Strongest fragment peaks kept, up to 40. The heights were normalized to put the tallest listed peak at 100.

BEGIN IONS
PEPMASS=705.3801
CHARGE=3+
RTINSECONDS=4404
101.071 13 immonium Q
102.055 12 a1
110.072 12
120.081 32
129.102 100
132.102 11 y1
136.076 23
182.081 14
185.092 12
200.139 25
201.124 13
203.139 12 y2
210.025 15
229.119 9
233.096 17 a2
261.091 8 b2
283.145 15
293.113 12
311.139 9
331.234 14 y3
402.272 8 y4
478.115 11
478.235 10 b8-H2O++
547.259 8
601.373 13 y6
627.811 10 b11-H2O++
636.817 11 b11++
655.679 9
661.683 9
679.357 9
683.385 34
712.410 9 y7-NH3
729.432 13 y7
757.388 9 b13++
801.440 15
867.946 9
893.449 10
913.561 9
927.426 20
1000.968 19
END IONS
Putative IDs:
- EMAVREKEVEAIQAQAKAL 0.99
Modifications: none | Molecular formula: C90H156N26O30S | Calculated mass: 2113.1201 Da | Mass error: -0.8 ppm | Cleavages seen: 8 of 18 | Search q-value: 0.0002 | Source protein: Spectrin beta chain, non-erythrocytic 2 (SPTBN2, O15020) | Position in protein: 1431-1449 | Organism: Homo sapiens

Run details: The sample was obtained from Homo sapiens. Conditions of this sample: material: prefrontal cortex, sarkosyl-insoluble filament extract; clinical group: FTLD-TDP type C; extract: sarkosyl-insoluble, chymotrypsin digest; fraction: 3. Protease: chymotrypsin. Mass spectrometer: Q Exactive Plus. Fragmentation method: HCD.